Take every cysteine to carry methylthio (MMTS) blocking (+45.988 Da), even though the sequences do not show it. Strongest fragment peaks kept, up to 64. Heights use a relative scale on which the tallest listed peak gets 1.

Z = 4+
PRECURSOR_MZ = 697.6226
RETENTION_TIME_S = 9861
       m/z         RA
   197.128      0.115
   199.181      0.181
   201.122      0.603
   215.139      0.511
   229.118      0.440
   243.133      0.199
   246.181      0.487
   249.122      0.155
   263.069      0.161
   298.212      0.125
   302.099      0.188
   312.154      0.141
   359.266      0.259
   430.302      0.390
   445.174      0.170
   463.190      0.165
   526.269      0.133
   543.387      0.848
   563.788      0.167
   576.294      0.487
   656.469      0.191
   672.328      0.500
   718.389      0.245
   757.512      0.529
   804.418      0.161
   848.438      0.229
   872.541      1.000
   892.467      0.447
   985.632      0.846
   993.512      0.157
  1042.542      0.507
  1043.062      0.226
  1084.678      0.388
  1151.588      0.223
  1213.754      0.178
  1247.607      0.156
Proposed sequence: IDM[+15.9949]SLKPNDAESEKEVIDTILALVK
Posterior probability: 99%
Runners-up: n/a
Modified residues: oxidation on M3
Formula: C121H207N29O43S
Theoretical neutral mass: 2786.4623 Da
Error: -0.4 ppm
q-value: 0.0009
Protein match: Pyruvate decarboxylase isozyme 1 (PDC1, P06169)
Residues: 185-209
Observed mass: 2786.461 Da
Termini: one end was not made by the enzyme
Residues whose order the peaks leave open: I1-D2, M3-S4, L5-K6, P7-K14, V24-K25
Peak assignments:
246.181  y2
359.266  y3
430.302  y4
543.387  y5
656.469  y6
757.512  y7
872.541  y8
985.632  y9
1084.678  y10
1213.754  y11
1042.542  y19^2
229.118  b2
463.190  b4
312.154  b3-CH4SO
445.174  b4-H2O
201.122  a2
197.128  internal TI-H2O
215.139  internal TI
263.069  internal DM[+15.9949]
298.212  internal ILA

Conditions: Species sampled: Saccharomyces cerevisiae. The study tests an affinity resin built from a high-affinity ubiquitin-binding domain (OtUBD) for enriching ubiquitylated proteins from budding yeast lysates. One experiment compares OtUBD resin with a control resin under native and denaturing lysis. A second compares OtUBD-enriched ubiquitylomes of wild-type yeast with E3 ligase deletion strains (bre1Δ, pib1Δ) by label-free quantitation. Conditions of this sample: material: whole cell lysate, affinity pulldown eluate; medium: YPD; time: mid-exponential phase. enzyme=trypsin. The instrument in this experiment was Q Exactive.